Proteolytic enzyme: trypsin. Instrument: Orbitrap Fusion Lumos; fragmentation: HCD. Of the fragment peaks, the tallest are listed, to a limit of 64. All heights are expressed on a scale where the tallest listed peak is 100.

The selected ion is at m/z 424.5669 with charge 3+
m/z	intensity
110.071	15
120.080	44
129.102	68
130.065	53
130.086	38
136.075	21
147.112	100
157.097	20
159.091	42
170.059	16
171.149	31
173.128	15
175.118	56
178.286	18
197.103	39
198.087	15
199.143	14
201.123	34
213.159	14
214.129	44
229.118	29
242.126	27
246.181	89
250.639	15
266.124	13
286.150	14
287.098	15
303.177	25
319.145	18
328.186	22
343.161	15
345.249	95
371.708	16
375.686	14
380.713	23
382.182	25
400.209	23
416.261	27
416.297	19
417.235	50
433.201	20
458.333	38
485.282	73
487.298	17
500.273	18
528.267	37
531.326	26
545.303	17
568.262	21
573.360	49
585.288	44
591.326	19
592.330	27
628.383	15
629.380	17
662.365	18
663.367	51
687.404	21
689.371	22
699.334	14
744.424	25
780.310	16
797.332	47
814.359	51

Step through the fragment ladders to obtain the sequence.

At charge 3+, a precursor m/z of 424.5669 gives a neutral mass of 1270.679 Da.

y series, reading in from the C-terminus, initial value water plus a proton (19.018):
y1 147.112: +128.094 = K
y2 246.181: +99.069 = V
y3 345.249: +99.068 = V
y4 458.333: +113.084 = L/I
y5 573.360: +115.027 = D
y6 687.404: +114.044 = N
y7 744.424: +57.020 = G
The last y ion falls 527.26 short of MH+, which corresponds to residues not identified by this step

In the b series, reading runs from the N-terminus and begins at a proton (1.007):
b2 214.129: +213.122 = a gap, perhaps G + R, or N + V
b3 400.209: +186.080 = W
b4 528.267: +128.058 = Q
b5 585.288: +57.021 = G
b6 699.334: +114.046 = N
b7 814.359: +115.025 = D

What the steps support is <213.122>WQGNDLVVK; they leave the rest open. Any L could be I.

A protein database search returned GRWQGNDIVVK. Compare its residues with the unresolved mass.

- GR: calculated 213.123, observed 213.122
Its calculated mass is 1270.678 Da, and the precursor gives 1270.679.

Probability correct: 0.99
Ion assignments: 129.102 -> y1-18; 130.086 -> y1-17; 147.112 -> y1; 159.091 -> imm(W); 171.149 -> VV-28 internal; 173.128 -> y3^2; 197.103 -> b2-17; 199.143 -> VV internal; 201.123 -> DI-28 internal; 213.159 -> IV internal; 214.129 -> b2; 229.118 -> DI internal; 246.181 -> y2; 287.098 -> GND internal; 328.186 -> DIV internal; 343.161 -> NDI internal; 345.249 -> y3; 400.209 -> b3; 458.333 -> y4; 500.273 -> a4; 528.267 -> b4; 568.262 -> b5-17; 573.360 -> y5; 585.288 -> b5; 687.404 -> y6; 699.334 -> b6; 744.424 -> y7; 797.332 -> b7-17; 814.359 -> b7